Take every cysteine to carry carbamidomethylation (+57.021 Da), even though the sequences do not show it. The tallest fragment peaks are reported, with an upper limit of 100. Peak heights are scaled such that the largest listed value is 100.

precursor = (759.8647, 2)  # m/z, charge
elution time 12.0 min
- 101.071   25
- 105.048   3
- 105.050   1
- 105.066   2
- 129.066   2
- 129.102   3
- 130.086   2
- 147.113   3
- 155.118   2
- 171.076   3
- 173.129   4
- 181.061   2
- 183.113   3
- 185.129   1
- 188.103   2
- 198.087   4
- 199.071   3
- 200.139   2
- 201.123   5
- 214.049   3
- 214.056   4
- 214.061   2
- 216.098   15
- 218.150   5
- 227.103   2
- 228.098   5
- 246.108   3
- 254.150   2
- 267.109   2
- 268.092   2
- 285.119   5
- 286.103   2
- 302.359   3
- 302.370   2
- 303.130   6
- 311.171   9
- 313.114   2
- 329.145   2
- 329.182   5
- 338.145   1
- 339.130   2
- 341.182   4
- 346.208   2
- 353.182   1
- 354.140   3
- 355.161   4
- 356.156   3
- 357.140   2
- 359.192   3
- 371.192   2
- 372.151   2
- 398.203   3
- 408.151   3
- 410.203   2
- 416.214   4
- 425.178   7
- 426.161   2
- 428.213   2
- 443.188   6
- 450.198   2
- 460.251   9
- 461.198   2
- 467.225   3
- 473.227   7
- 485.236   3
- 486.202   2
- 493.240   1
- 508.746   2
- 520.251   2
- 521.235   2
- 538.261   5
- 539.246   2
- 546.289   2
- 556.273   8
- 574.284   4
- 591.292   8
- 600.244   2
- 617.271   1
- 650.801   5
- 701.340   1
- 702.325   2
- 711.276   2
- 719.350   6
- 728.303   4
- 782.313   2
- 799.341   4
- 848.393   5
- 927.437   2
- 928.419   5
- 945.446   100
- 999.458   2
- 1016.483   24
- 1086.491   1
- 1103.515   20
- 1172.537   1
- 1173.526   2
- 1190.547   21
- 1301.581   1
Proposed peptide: LSQSSAPEQMNQAK
Chance of being right: 99%
Modifications: none
Formula: C61H103N19O24S
Theoretical neutral mass: 1517.7144 Da
Precursor mass error: +0.3 ppm
Explained intensity: 75%
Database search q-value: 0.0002
Protein: Enhanced entry protein EnhC (JBJ86_00680, A0AAN5SZC6)
Residues: 802-815
Peak identities:
* 101.071 = Imm-Q
* 129.102 = y1-H2O+
* 130.086 = y1-NH3+
* 147.113 = y1+
* 173.129 = a2+
* 183.113 = b2-H2O+
* 188.103 = internal SQ-CO
* 198.087 = internal SQ-H2O
* 200.139 = y2-H2O+
* 201.123 = b2+
* 216.098 = internal SQ
* 218.150 = y2+
* 227.103 = internal PE
* 228.098 = internal SSA-H2O
* 246.108 = internal SSA
* 285.119 = internal SQS-H2O
* 303.130 = internal SQS
* 311.171 = b3-H2O+
* 329.182 = b3+
* 346.208 = y3+
* 355.161 = internal PEQ
* 398.203 = b4-H2O+
* 416.214 = b4+
* 460.251 = y4+
* 473.227 = y8++
* 485.236 = b5-H2O+
* 486.202 = internal PEQM
* 508.746 = y9++
* 546.289 = a6+
* 556.273 = b6-H2O+
* 574.284 = b6+
* 591.292 = y5+
* 600.244 = internal PEQMN
* 650.801 = y12-H2O++
* 702.325 = y6-NH3+
* 719.350 = y6+
* 728.303 = internal PEQMNQ
* 848.393 = y7+
* 927.437 = y8-H2O+
* 945.446 = y8+
* 999.458 = y9-NH3+
* 1016.483 = y9+
* 1086.491 = y10-NH3+
* 1103.515 = y10+
* 1172.537 = y11-H2O+
* 1173.526 = b11+
* 1190.547 = y11+
* 1301.581 = b12+

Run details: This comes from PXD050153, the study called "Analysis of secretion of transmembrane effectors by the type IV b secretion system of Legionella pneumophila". The sample comes from Legionella pneumophila. The peptides result from digestion with trypsin. Acquisition: HCD on Q Exactive.